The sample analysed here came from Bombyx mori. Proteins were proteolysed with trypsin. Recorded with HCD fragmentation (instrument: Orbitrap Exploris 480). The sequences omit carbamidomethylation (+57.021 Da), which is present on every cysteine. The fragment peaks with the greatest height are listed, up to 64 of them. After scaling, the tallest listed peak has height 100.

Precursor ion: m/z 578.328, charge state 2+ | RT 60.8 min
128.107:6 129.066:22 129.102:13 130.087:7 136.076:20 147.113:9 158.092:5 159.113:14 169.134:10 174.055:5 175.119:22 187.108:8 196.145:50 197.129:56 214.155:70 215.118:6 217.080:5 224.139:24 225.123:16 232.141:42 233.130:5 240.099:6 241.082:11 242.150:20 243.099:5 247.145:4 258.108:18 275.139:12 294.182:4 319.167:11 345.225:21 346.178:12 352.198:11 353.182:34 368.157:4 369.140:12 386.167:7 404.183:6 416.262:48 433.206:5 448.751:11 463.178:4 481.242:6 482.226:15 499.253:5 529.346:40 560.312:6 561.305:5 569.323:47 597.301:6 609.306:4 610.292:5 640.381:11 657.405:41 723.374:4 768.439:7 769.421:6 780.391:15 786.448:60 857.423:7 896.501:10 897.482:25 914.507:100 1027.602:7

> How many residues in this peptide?
Peptide length = 10 residues.

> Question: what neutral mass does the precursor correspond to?
1154.641 Da. Working: subtract the proton mass 1.00728 from the m/z, then multiply by 2.

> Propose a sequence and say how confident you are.
QIQEQLAIGR
Confidence in the match: confident

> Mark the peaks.
y1-NH3 158.092, y1 175.119, a2 214.155, b2-H2O 224.139, b2-NH3 225.123, y2 232.141, int(QE-H2O) 240.099, b2 242.150, int(QE) 258.108, y3 345.225, b3-H2O 352.198, b3-NH3 353.182, int(QEQ-H2O) 368.157, int(QEQ) 386.167, y4 416.262, y8-H2O++ 448.751, b4-H2O 481.242, b4-NH3 482.226, b4 499.253, y5 529.346, parent-H2O++ 569.323, b5-H2O 609.306, y6-NH3 640.381, y6 657.405, b6-NH3 723.374, y7-H2O 768.439, y7-NH3 769.421, y7 786.448, y8-H2O 896.501, y8-NH3 897.482, y8 914.507

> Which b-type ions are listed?
b2 and b4.

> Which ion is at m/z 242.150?
mz=242.150; ion=b2; description=the first 2 residues (QI), charge 1+

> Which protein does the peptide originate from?
Protein transport protein SEC23 (A0A8R1WF59), residues 199 to 208 (not unique: other genes encoding it, 1).

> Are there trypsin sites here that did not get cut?
There are none.